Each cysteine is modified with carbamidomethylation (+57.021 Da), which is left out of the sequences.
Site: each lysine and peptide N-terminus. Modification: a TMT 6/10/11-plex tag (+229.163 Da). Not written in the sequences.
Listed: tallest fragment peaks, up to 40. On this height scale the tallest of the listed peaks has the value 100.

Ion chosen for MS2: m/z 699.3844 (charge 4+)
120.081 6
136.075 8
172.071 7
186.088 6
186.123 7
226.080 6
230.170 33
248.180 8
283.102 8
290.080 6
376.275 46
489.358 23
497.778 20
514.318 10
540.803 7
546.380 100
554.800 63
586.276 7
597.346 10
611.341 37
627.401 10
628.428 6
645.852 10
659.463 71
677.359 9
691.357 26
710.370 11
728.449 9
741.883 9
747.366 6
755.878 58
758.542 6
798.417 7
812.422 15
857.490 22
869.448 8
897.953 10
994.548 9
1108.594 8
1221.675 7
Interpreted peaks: y_1 at 376.275; y_2 at 489.358; y_3 at 546.380; y_4 at 659.463; b_3 at 514.318; b_4 at 627.401; b_5 at 728.449; b_6 at 857.490; b_7 at 994.548; b_7²⁺ at 497.778; b_8 at 1108.594; b_8²⁺ at 554.800; b_9 at 1221.675; b_9²⁺ at 611.341; b_10²⁺ at 691.357; b_11²⁺ at 755.878; b_12²⁺ at 812.422; b_13²⁺ at 869.448; b_14²⁺ at 897.953; b_11-NH3²⁺ at 747.366; int. NG at 172.071; int. GQ at 186.088; int. CE at 290.080; whole tag at 230.170
Suggested sequence: NGLLTEHNICEINGQNVIGLK, 0.99
PTMs: only the fixed ones
Calculated monoisotopic mass: 2793.5213 Da
Error: -4.6 ppm
Share of listed intensity explained: 83%
Backbone bonds with an ion: 16 of 20
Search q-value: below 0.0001
Source protein: Syntenin-1 (SDCBP, O00560)
Location: 230-250
Taxon: Homo sapiens
Precursor neutral mass: 2793.508 Da
Residues whose order the peaks leave open: N1-L3, Q15-V17

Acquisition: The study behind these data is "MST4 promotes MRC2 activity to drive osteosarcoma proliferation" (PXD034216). This one is from Homo sapiens. The sample: strain: SaOS-2; material: osteosarcoma cells; tmt mix: MST4 overexpression and empty vector control, three replicates each. Proteolytic enzyme: trypsin. Mass spectrometer: Orbitrap Fusion. Fragmentation method: HCD.